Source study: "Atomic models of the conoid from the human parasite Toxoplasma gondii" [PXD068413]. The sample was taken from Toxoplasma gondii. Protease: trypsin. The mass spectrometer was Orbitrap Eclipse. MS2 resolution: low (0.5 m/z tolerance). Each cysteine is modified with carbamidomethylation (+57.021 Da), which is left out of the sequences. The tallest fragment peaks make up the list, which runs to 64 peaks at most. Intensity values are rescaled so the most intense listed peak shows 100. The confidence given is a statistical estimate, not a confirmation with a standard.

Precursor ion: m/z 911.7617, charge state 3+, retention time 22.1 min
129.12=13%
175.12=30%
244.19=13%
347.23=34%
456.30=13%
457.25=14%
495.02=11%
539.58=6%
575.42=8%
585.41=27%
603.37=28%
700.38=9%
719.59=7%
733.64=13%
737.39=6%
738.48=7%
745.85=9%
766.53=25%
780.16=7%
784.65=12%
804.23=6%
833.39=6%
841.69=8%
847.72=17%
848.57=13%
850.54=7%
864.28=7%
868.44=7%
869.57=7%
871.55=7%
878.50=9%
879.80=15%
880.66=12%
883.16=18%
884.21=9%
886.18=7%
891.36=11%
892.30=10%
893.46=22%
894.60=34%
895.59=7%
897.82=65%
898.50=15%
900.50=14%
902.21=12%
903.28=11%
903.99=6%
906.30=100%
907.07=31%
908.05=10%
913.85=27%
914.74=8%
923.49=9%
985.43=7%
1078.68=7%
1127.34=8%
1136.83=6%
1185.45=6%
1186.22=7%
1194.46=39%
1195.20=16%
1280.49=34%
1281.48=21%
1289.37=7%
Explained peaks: 175.12 y1 +R; 347.23 y3 +GD; 737.39 y6 +FKD; 923.49 y8 +SV; 1078.68 y20²⁺; 1289.37 y24²⁺; 495.02 b9²⁺; 733.64 b14²⁺; 1136.83 b21²⁺; 1194.46 b22²⁺ +D; 1280.49 b24²⁺ +GD; 864.28 y16-H2O²⁺; 129.12 a1
Peptide candidates: {"RRPAPPPSESSSSESEESVFKDGDR": "90%"}
Elemental formula: C112H177N35O45
Calculated mass: 2732.2638 Da
Mass error: -0.2 ppm
Matched intensity: 22%
Taxon: Toxoplasma gondii
Precursor neutral mass: 2732.263 Da
Residues whose order the peaks leave open: R2-P5, P6-E9, S10-E14, S15-E17, S18-V19, F20-K21, G23-D24